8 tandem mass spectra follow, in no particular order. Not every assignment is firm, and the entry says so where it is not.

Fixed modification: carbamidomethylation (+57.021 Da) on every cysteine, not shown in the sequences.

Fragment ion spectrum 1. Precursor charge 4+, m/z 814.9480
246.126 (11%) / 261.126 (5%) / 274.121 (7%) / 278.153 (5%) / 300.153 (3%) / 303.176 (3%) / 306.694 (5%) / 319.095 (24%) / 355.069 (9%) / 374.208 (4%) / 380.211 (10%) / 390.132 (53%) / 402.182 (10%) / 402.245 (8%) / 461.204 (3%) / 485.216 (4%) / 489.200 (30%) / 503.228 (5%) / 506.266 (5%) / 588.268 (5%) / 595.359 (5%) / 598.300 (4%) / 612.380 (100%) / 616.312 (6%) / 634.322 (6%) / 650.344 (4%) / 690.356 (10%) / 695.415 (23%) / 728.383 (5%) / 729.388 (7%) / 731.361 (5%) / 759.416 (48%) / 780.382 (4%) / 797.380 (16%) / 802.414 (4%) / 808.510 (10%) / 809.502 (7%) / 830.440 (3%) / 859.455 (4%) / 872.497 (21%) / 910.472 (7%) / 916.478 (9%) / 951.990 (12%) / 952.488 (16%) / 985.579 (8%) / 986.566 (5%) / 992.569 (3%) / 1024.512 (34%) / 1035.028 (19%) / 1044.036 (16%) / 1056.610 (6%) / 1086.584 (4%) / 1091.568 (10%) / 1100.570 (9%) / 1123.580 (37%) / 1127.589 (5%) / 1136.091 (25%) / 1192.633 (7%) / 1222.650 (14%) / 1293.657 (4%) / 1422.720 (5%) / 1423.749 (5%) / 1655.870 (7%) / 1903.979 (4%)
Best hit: CLQTLLDTKFVHFIDAPSLALIM[Oxidation]PIVQR selected as M+1
P(correct): 99%
Runners-up: none close
Formula: C149H243N37O40S2
Calculated monoisotopic mass: 3254.7559 Da
Stretches of unproven order: C1-L2, D7-F13, I14-D15, P17-S18, P24-I25, Q27-R28
Explained peaks: 246.126: a2; 261.126: int IM[Oxidation]; 274.121: b2; 300.153: int IDA; 303.176: y2; 306.694: y5++; 374.208: int LIM[Oxidation]; 380.211: y6++; 402.182: b3; 402.245: y3; 485.216: b4-H2O; 503.228: b4; 595.359: y5-NH3; 598.300: b5-H2O; 612.380: y5; 616.312: b5; 695.415: y6-CH4SO; 729.388: b6; 759.416: y6; 802.414: b13++; 808.510: y7-CH4SO; 809.502: y7-CH4SO M+1; 872.497: y7; 916.478: b15++; 951.990: b16++; 952.488: b16++ M+1; 985.579: y8; 1035.028: b18-H2O++; 1044.036: b18++; 1056.610: y9; 1091.568: b19-H2O++; 1100.570: b19++; 1127.589: b20-NH3++; 1136.091: b20++; 1192.633: b21++

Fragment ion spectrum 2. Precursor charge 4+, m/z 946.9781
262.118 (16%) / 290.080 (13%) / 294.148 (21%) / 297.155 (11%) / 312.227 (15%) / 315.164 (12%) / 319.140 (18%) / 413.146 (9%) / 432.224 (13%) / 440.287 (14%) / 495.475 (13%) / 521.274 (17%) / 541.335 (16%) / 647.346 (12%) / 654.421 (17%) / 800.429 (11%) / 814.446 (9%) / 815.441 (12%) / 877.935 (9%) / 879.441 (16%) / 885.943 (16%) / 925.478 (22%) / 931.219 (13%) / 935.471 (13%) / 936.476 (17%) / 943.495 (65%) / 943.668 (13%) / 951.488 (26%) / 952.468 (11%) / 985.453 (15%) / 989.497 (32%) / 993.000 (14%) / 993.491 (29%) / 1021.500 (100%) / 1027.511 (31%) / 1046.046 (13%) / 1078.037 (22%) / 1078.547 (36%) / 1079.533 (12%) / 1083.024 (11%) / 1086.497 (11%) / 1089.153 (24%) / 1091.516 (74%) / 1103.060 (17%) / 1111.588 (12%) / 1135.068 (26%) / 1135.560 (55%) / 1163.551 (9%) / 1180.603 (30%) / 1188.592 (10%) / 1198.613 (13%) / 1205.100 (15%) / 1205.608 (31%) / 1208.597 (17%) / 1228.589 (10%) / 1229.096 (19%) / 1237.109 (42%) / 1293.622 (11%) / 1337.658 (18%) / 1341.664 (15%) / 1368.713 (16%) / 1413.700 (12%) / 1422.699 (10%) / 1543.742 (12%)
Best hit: VLVQTLCEPASIGFNIGDVQVMAHLPDVCVNLM[Oxidation]K selected as M+1
P(correct): 98%
Runners-up: none close
Formula: C165H271N43O50S4
Calculated monoisotopic mass: 3782.8868 Da
Stretches of unproven order: V1-V3, P9-A10, Q20-V21, M22-A23, H24-L25, P26-D27, V28-V30, N31-L32, M33-K34
Explained peaks: 262.118: int FN; 290.080: int CE; 294.148: y2; 312.227: b3; 319.140: int GFN; 432.224: int IGFN; 440.287: b4; 521.274: y4; 541.335: b5; 654.421: b6; 814.446: b7; 815.441: y7-CH4SO; 879.441: y7; 885.943: y15++; 925.478: b8-H2O; 935.471: y16++; 943.495: b8; 989.497: y18-CH4SO++; 993.000: y17++; 993.491: y17++ M+1; 1021.500: y18++; 1027.511: y9-CH4SO; 1046.046: y19-CH4SO++; 1078.037: y19++; 1078.547: y19++ M+1; 1091.516: y9; 1103.060: y20-CH4SO++; 1111.588: b10; 1135.068: y20++; 1135.560: y20++ M+1; 1180.603: b11-H2O; 1198.613: b11; 1205.100: y22-CH4SO++; 1205.608: y22-CH4SO++ M+1; 1208.597: y21++; 1228.589: y22-NH3++; 1229.096: y22-NH3++ M+1; 1237.109: y22++; 1341.664: y11; 1368.713: b13; 1543.742: y13

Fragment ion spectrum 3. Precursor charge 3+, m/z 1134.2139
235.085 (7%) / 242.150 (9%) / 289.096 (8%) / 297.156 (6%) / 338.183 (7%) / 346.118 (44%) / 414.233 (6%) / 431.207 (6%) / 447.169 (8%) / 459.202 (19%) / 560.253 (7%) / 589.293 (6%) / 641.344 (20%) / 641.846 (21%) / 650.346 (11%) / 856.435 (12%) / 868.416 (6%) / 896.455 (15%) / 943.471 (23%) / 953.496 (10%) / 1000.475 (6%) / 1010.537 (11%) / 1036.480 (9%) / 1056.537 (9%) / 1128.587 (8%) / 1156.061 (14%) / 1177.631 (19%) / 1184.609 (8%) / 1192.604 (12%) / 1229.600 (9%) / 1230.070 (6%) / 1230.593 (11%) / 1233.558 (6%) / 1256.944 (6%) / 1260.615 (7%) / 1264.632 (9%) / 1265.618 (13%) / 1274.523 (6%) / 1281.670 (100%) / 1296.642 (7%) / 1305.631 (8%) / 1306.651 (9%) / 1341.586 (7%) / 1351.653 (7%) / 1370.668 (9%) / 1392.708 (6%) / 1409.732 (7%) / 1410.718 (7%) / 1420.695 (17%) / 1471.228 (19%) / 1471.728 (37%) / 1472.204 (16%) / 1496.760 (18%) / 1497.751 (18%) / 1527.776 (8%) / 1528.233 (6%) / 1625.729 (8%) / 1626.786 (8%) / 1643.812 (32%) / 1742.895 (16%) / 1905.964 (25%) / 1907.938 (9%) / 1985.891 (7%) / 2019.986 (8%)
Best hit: GCQLTTEDLEAYIYVFSQPGALSGPINHYR selected as M+1
P(correct): 99%
Runners-up: none close
Formula: C152H227N39O48S
Calculated monoisotopic mass: 3398.6241 Da
Stretches of unproven order: G1-Q3, T6-E7, D8-I13, G20-A21, G24-I26, N27-H28, Y29-R30
Explained peaks: 242.150: int QL; 289.096: int CQ; 338.183: y2; 346.118: b3; 431.207: a4; 447.169: int TTED; 459.202: b4; 560.253: b5; 589.293: y4; 641.344: y12++; 641.846: y12++ M+1; 856.435: y7; 943.471: y8; 953.496: y17++; 1056.537: y9; 1184.609: y11; 1264.632: y12-NH3; 1265.618: y12-NH3 M+1; 1281.670: y12; 1296.642: y23-H2O++; 1305.631: y23++; 1392.708: y13-NH3; 1409.732: y13; 1410.718: y13 M+1; 1420.695: y25++; 1471.228: y26++; 1471.728: y26++ M+1; 1496.760: y14; 1497.751: y14 M+1; 1527.776: y27++; 1626.786: y15-NH3; 1643.812: y15; 1742.895: y16; 1905.964: y17

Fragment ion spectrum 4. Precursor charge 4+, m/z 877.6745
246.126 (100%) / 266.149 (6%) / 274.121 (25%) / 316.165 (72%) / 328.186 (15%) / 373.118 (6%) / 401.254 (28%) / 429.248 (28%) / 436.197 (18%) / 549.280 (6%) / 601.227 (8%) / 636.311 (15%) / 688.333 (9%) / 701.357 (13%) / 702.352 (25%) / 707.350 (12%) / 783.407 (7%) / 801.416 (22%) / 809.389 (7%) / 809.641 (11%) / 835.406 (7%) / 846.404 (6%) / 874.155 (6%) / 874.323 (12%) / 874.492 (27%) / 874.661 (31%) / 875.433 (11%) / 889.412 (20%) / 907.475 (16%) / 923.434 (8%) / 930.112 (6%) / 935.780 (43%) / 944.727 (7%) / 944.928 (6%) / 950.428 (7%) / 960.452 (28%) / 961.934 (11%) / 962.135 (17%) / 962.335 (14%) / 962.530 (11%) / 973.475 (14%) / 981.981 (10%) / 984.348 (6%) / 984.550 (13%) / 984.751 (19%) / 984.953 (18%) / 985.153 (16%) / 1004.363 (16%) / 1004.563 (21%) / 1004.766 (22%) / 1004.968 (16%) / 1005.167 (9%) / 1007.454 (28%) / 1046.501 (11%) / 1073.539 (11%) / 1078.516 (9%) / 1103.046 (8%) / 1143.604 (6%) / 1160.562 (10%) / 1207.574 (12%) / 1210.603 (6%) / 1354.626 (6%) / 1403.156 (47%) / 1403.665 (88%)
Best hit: no reliable match

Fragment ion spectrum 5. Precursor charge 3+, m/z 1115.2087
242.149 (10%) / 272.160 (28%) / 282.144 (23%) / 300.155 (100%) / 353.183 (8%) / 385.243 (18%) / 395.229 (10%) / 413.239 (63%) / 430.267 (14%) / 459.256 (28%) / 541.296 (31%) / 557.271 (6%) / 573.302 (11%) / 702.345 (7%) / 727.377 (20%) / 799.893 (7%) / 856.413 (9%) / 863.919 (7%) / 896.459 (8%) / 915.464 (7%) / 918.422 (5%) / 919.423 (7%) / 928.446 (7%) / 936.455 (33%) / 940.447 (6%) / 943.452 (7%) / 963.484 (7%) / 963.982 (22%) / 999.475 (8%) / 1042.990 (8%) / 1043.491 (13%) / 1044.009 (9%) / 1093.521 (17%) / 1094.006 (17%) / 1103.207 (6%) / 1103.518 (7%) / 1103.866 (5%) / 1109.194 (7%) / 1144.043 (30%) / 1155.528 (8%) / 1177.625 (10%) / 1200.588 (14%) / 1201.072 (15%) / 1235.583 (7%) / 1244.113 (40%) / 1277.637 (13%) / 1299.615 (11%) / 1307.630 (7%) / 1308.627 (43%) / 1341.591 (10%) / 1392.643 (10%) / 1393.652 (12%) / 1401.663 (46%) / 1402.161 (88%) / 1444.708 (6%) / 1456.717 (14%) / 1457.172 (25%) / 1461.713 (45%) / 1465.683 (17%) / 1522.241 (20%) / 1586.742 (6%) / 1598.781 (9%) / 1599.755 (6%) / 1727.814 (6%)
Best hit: unassigned

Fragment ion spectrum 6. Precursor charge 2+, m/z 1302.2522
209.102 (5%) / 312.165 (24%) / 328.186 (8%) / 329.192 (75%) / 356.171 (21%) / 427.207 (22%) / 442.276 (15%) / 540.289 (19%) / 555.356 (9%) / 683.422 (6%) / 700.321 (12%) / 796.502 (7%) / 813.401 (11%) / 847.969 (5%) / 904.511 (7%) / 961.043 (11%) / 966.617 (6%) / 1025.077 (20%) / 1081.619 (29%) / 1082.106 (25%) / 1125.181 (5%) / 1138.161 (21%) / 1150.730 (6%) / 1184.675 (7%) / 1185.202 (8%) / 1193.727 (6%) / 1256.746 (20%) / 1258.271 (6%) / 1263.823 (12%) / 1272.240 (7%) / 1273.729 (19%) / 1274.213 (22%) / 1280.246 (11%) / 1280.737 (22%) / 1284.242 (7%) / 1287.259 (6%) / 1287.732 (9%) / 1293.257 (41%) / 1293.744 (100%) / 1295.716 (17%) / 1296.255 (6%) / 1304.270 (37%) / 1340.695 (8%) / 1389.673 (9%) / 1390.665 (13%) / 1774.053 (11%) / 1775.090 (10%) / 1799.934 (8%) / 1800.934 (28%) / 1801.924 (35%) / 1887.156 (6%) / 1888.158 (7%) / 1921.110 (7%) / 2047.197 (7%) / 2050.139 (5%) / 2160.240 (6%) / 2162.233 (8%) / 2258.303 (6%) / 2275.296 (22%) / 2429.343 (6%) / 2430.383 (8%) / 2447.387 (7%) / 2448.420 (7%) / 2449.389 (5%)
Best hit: AFHALCLGSGGLRLALGLLQLLPGR
P(correct): 99%
Runners-up: none close
Formula: C118H199N35O29S
Calculated monoisotopic mass: 2602.4894 Da
Stretches of unproven order: A1-H3, G8-R13, A15-L16, P23-G24
Explained peaks: 209.102: int HA; 312.165: y3-NH3; 329.192: y3; 356.171: b3; 427.207: b4; 442.276: y4; 540.289: b5; 555.356: y5; 683.422: y6; 700.321: b6; 796.502: y7; 813.401: b7; 847.969: b17++; 904.511: b18++; 961.043: b19++; 966.617: y9; 1025.077: b20++; 1081.619: b21++; 1082.106: b21++ M+1; 1138.161: b22++; 1150.730: y11; 1184.675: y23-NH3++; 1263.823: y12; 1293.257: precursor-H2O++; 1293.744: precursor-NH3++; 1340.695: b13; 1774.053: y18-NH3; 1887.156: y19-NH3; 1888.158: y19-NH3 M+1; 1921.110: b19; 2047.197: y20-NH3; 2160.240: y21-NH3; 2162.233: b21; 2258.303: b22-NH3; 2275.296: b22; 2429.343: b24; 2430.383: b24 M+1

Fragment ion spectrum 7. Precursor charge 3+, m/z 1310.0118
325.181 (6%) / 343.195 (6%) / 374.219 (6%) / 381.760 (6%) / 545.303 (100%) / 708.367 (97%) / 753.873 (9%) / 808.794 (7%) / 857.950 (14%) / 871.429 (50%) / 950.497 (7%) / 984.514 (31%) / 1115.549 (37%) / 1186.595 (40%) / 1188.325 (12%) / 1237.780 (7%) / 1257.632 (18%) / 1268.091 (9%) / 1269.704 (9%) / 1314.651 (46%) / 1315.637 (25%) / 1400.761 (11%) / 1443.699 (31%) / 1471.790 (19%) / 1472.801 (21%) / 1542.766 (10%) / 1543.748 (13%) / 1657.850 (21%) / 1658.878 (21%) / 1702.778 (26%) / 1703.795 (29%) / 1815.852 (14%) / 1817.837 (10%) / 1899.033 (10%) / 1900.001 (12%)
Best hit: SAGLSTILLYHIMAWGLATLLCVEGAAMLYYPSVSR
P(correct): 99%
Runners-up: none close
Formula: C180H283N43O49S3
Calculated monoisotopic mass: 3927.0137 Da
Stretches of unproven order: S1-I12, L17-A18, T19-L20, P32-R36
Explained peaks: 343.195: int GLAT; 545.303: y5; 708.367: y6; 857.950: b16++; 871.429: y7; 984.514: y8; 1115.549: y9; 1186.595: y10; 1257.632: y11; 1269.704: b12; 1314.651: y12; 1315.637: y12 M+1; 1400.761: b13; 1443.699: y13; 1471.790: b14; 1472.801: b14 M+1; 1542.766: y14; 1543.748: y14 M+1; 1657.850: b15; 1658.878: b15 M+1; 1702.778: y15; 1703.795: y15 M+1; 1815.852: y16; 1899.033: b18

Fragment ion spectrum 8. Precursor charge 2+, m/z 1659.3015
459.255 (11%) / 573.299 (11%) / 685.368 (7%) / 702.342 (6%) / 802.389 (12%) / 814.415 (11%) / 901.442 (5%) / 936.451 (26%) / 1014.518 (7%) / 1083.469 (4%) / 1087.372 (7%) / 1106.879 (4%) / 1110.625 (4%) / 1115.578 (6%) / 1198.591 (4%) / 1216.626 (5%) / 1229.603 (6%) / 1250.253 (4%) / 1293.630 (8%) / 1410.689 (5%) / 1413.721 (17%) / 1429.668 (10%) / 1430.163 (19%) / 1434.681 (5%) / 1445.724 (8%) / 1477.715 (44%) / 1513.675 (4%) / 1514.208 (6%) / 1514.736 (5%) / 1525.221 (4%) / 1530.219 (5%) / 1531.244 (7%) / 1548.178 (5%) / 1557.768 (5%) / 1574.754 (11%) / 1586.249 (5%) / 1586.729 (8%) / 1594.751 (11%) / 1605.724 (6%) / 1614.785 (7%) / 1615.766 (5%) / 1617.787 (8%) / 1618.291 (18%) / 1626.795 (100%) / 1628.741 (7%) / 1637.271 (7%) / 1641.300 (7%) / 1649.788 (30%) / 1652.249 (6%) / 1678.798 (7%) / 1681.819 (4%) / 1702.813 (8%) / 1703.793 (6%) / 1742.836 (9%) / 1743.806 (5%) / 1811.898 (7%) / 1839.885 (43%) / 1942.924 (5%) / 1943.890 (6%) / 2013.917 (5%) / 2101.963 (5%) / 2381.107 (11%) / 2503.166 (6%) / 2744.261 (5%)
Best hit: KEIQWESLTTSAAEGAHPSPLM[Oxidation]PHENPASGK selected as M+1
P(correct): 99%
Runners-up: none close
Formula: C143H222N40O49S
Calculated monoisotopic mass: 3315.5830 Da
Stretches of unproven order: I3-W5, G15-A16, P18-S19, P20-L21, P23-H24, P27-A28, S29-K31
Explained peaks: 459.255: y5; 573.299: y6; 685.368: b5; 702.342: y7; 814.415: b6; 901.442: b7; 936.451: y9; 1014.518: b8; 1083.469: y10; 1115.578: b9; 1198.591: b10-H2O; 1216.626: b10; 1293.630: y12; 1413.721: y14-CH4SO; 1429.668: b26++; 1430.163: b26++ M+1; 1445.724: b13; 1477.715: y14; 1513.675: b28++; 1530.219: y29++; 1548.178: b29-H2O++; 1557.768: b14-NH3; 1574.754: b14; 1586.249: y30-NH3++; 1586.729: y30-NH3++ M+1; 1594.751: y30++; 1614.785: y15; 1615.766: y15 M+1; 1626.795: precursor-CH4SO++; 1649.788: precursor-H2O++; 1702.813: b16; 1703.793: b16 M+1; 1742.836: y17; 1811.898: a17; 1839.885: b17; 1942.924: y19; 2013.917: y20; 2381.107: b22; 2503.166: y25; 2744.261: b25

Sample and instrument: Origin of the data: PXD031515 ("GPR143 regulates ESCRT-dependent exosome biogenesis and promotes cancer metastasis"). The sample derives from Homo sapiens. Mass spectrometer: Q Exactive.